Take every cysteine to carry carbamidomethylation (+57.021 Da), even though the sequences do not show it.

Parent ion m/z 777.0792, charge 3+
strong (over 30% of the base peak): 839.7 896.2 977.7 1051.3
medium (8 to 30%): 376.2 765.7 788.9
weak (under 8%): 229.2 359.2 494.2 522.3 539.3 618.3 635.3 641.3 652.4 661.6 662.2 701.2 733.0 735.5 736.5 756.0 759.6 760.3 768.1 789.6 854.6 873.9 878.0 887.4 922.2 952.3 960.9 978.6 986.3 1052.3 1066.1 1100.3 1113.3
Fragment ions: y7 at 854.6, y13 3+ at 494.2, y14 2+ +P at 788.9, y15 2+ +T at 839.7, y16 2+ +I at 896.2, y17 2+ +Y at 977.7, y18 2+ +F at 1051.3, b3 +NNF at 376.2, b4 +Y at 539.3, b5 +I at 652.4, b3-NH3 at 359.2, b4-NH3 at 522.3, b5-NH3 at 635.3, b6-H2O at 735.5
Possible peptides:
  NNFYITPSGMLTK(+8)PQFDLVK(+8) - 90%
Mods: a heavy SILAC label on K13 and a heavy SILAC label on K20
Molecular formula: C95[13C]12H165N21[15N]4O30S
Theoretical neutral mass: 2328.2159 Da
Mass error: -0.1 ppm
Bond coverage: 7 of 19
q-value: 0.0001
From protein: Amidohydrolase family protein (NWMN_2479, A0A0H3KJ04)
Location: 263-282
Organism: Staphylococcus aureus
Order not shown by the fragments: S8-K13, P14-K20

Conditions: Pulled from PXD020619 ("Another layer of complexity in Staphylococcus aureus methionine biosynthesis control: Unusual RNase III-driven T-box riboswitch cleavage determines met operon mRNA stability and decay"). Sampled organism(s): Staphylococcus aureus subsp. aureus str. Newman. Experimental condition: strain: Newman; material: cells; medium: chemically defined medium without methionine; treatment: methionine addition after methionine deprivation; dose: 10 mM methionine. Digestion protease: trypsin. Fragments were measured at unit resolution, so match them within 0.5 m/z.